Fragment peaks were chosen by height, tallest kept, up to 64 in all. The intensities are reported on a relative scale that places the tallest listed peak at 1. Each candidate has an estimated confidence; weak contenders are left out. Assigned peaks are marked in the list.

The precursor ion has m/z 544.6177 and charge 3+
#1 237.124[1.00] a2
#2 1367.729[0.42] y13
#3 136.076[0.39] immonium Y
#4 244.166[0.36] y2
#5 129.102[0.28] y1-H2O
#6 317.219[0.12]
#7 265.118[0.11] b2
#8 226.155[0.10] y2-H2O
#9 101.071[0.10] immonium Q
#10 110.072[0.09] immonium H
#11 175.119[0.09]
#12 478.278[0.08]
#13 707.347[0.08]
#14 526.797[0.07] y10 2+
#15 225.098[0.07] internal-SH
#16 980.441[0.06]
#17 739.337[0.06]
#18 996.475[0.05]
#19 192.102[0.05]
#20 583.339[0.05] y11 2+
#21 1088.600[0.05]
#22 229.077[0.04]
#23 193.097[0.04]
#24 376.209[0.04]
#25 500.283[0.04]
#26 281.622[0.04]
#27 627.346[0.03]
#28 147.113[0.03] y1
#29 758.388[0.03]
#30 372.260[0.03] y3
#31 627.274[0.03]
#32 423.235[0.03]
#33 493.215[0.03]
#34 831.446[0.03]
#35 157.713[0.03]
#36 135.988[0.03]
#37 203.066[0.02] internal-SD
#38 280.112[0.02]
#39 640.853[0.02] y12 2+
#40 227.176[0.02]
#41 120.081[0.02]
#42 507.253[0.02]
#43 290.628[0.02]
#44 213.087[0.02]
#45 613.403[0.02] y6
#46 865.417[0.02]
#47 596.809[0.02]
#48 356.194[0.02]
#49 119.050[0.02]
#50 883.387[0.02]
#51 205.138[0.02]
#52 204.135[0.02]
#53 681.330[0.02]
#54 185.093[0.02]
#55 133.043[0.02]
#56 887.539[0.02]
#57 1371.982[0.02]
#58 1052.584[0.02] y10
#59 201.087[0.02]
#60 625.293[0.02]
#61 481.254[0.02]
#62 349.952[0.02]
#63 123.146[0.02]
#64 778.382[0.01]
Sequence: TYSDISSHQGALKPK
Confidence: near certain
Also possible: n/a
PTMs: none
Molecular formula: C71H114N20O24
Calculated mass: 1630.8315 Da
Intensity explained: 68%
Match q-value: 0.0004
Source protein: RNA exonuclease 4 (Rexo4, Q6PAQ4)
Protein's organism: Mus musculus
Neutral mass: 1630.831 Da
Order taken from the database: T1-Y2, S6-Q9, G10-L12

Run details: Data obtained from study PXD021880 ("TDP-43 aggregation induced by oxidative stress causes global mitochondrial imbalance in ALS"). This sample is of Mus musculus origin. Tryptic digests of cells analysed on EASY-nLC 1000 coupled to Q Exactive HF, positive nanoESI, data-dependent top-20 HCD, MS1 120000 resolution, m/z 300-1800; searched with MaxQuant/Andromeda. The sample was digested using trypsin. The instrument was Q Exactive HF. The software merged each recognised isotope cluster into one peak at charge 1.